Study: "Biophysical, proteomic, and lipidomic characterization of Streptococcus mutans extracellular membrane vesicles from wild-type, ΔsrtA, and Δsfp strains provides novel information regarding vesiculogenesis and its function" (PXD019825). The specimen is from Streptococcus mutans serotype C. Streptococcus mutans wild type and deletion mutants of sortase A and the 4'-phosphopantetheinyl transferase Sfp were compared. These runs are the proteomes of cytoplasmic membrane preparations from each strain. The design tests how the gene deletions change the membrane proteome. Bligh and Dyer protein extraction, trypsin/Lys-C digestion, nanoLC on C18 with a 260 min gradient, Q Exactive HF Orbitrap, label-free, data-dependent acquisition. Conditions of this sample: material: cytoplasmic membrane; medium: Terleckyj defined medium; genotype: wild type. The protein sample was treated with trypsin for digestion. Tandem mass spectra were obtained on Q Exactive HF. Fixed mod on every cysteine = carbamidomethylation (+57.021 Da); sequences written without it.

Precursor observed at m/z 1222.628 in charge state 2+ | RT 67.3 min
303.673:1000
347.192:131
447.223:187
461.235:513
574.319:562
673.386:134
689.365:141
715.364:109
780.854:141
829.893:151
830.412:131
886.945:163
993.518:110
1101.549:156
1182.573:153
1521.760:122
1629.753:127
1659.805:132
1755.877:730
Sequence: NKPTFTPHTDTGDFVIVINAEK (prob. 90%)
Modified residues: none
Source protein: Large ribosomal subunit protein uL13 (rplM, A0AAX1K2P0)
Precursor neutral mass: 2443.241 Da
Residues whose order the peaks leave open: N1-K2, P3-T6, P7-V15, A20-K22
Assignments:
347.192,y3 +AEK
461.235,y4 +N
574.319,y5 +I
673.386,y6 +V
1755.877,y16
1101.549,y20²⁺
689.365,b6
829.893,b15²⁺
447.223,internal PTFT